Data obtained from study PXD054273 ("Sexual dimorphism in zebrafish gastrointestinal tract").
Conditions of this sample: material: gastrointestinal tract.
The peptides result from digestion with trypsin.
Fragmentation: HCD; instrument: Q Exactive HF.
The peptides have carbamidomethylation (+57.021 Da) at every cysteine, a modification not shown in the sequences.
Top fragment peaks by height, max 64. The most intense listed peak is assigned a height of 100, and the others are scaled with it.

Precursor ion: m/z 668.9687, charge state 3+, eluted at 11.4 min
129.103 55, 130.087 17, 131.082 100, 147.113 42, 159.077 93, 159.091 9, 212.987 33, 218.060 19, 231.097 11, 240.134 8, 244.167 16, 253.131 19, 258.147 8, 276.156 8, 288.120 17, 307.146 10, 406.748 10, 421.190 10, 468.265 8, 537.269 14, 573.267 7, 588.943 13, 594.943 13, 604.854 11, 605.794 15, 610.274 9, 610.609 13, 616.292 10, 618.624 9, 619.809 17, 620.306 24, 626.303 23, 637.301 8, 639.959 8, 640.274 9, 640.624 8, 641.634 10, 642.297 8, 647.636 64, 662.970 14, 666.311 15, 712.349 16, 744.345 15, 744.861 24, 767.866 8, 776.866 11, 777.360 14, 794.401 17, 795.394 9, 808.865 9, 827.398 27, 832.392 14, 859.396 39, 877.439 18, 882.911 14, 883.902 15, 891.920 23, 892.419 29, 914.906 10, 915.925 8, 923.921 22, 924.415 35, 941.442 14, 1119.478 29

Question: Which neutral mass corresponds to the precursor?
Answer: 2003.884 Da, from (m/z − 1.00728) × 3.

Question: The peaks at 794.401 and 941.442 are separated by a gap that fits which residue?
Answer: The difference is 147.041, which corresponds to methionine (M) with oxidation, residue mass 147.035.

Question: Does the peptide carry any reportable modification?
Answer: Yes. Mods: oxidation on M8 and oxidation on M11.

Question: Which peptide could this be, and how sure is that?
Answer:
#1 SAETEKEM[+15.9949]AAM[+15.9949]KENFEK, probability 0.99

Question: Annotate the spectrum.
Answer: a2 (131.082), b2 (159.077), parent-CH4SO^3+ (647.636), y1-H2O (129.103), y1 (147.113), y14^2+ (859.396), y7-NH3 (924.415), y15-CH4SO^2+ M+1 (892.419), y14-CH4SO^2+ (827.398), y15-CH4SO^2+ (891.920), y15^2+ (923.921), y7-CH4SO (877.439), y1-NH3 (130.087), b3 (288.120), y6 (794.401), y12-CH4SO^2+ (712.349), y5 (666.311), y12^2+ (744.345), parent-H2O^3+ (662.970), y4 (537.269), y7 (941.442), y13-CH4SO^2+ (776.866), y15-H2O^2+ (914.906), y13^2+ (808.865), y2-H2O (258.147), y16^3+ (639.959), y2 (276.156), y14^3+ (573.267)